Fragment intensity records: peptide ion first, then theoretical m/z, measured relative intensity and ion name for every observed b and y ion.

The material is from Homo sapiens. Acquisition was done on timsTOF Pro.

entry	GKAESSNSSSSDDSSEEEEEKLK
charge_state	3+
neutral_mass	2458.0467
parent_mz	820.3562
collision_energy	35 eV
m/z & Intensity & Ion \\
257.161 & 74.1 & b3 \\
260.197 & 48.2 & y2 \\
386.203 & 100.0 & b4 \\
388.213 & 32.9 & y6++ \\
517.256 & 51.8 & y8++ \\
560.267 & 70.6 & b6 \\
604.288 & 96.5 & y10++ \\
646.377 & 76.5 & y5 \\
674.310 & 15.3 & b7 \\
713.782 & 94.1 & b15++ \\
761.342 & 24.7 & b8 \\
762.831 & 78.8 & y13++ \\
775.420 & 30.6 & y6 \\
842.824 & 87.1 & b17++ \\
848.374 & 62.4 & b9 \\
893.379 & 77.6 & y16++ \\
904.462 & 55.3 & y7 \\
993.917 & 68.2 & y18++ \\
1022.438 & 40.0 & b11 \\
1033.505 & 37.6 & y8 \\
1037.432 & 34.1 & y19++ \\
1120.537 & 34.1 & y9 \\
1137.465 & 74.1 & b12 \\
1137.472 & 62.4 & y21++ \\
1252.492 & 27.1 & b13 \\
//

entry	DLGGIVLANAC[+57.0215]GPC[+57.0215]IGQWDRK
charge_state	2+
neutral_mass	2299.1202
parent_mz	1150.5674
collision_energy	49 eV
m/z & Intensity & Ion \\
303.214 & 51.2 & y2 \\
343.161 & 100.0 & b4 \\
418.241 & 70.8 & y3 \\
456.245 & 58.5 & b5 \\
555.314 & 45.1 & b6 \\
604.320 & 61.0 & y4 \\
668.398 & 45.1 & b7 \\
739.435 & 52.4 & b8 \\
789.400 & 85.4 & y6 \\
902.484 & 58.5 & y7 \\
924.515 & 61.0 & b10 \\
1141.567 & 26.8 & b12 \\
1159.568 & 28.1 & y9 \\
1216.589 & 63.4 & y10 \\
1376.620 & 31.7 & y11 \\
1447.657 & 12.2 & y12 \\
1561.700 & 57.3 & y13 \\
//

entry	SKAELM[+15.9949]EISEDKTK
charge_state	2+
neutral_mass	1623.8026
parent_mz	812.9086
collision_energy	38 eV
m/z & Intensity & Ion \\
216.134 & 50.0 & b2 \\
248.160 & 66.3 & y2 \\
287.171 & 29.6 & b3 \\
376.255 & 100.0 & y3 \\
416.214 & 68.4 & b4 \\
491.282 & 21.4 & y4 \\
529.298 & 51.0 & b5 \\
620.325 & 39.8 & y5 \\
676.333 & 57.1 & b6 \\
707.357 & 66.3 & y6 \\
805.376 & 38.8 & b7 \\
820.441 & 22.4 & y7 \\
918.460 & 24.5 & b8 \\
949.484 & 10.2 & y8 \\
1005.492 & 10.2 & b9 \\
1096.519 & 86.7 & y9 \\
1209.603 & 12.2 & y10 \\
1249.562 & 50.0 & b11 \\
1338.646 & 42.8 & y11 \\
1409.683 & 22.4 & y12 \\
//

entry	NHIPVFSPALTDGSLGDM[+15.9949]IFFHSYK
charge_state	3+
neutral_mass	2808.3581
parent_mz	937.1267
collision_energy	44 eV
m/z & Intensity & Ion \\
252.109 & 100.0 & b2 \\
310.176 & 25.2 & y2 \\
365.193 & 74.5 & b3 \\
397.208 & 18.6 & y3 \\
398.211 & 19.6 & b7++ \\
446.737 & 11.7 & b8++ \\
462.246 & 17.5 & b4 \\
482.256 & 28.6 & b9++ \\
534.267 & 49.3 & y4 \\
538.798 & 23.6 & b10++ \\
561.314 & 21.8 & b5 \\
589.322 & 2.9 & b11++ \\
602.279 & 16.4 & y9++ \\
630.790 & 18.8 & y10++ \\
646.835 & 3.4 & b12++ \\
675.346 & 20.4 & b13++ \\
681.336 & 11.4 & y5 \\
687.332 & 19.1 & y11++ \\
708.383 & 16.4 & b6 \\
759.358 & 15.6 & y13++ \\
775.404 & 11.9 & b15++ \\
795.415 & 13.5 & b7 \\
828.404 & 19.4 & y6 \\
923.938 & 19.4 & y16++ \\
934.946 & 14.6 & b18++ \\
941.488 & 10.1 & y7 \\
963.505 & 13.5 & b9 \\
1007.983 & 15.9 & y18++ \\
1051.499 & 13.0 & y19++ \\
1076.589 & 5.6 & b10 \\
1088.523 & 18.0 & y8 \\
1125.033 & 17.5 & y20++ \\
1174.567 & 14.1 & y21++ \\
1177.636 & 18.0 & b11 \\
1203.550 & 15.9 & y9 \\
1223.093 & 28.9 & y22++ \\
1260.572 & 11.7 & y10 \\
1279.635 & 17.8 & y23++ \\
1460.688 & 2.9 & y12 \\
1517.709 & 5.8 & y13 \\
//